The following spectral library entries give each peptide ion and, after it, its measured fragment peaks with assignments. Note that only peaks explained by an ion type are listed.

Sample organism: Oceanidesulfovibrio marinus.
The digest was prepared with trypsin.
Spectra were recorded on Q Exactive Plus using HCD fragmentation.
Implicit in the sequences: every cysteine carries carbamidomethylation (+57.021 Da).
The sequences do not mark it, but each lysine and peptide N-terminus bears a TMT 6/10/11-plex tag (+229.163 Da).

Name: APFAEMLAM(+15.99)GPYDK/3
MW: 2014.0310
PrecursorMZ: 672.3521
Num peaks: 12
104.053 26 M immonium
120.081 59 F immonium
230.170 42 cleaved tag
301.206 16 b1+
376.214 18 y4++
376.275 95 y1+
491.302 19 y2+
745.407 42 b5+
751.417 22 y4+
808.438 30 y5+
876.446 33 b6+
989.524 100 b7+
Probability correct: 99%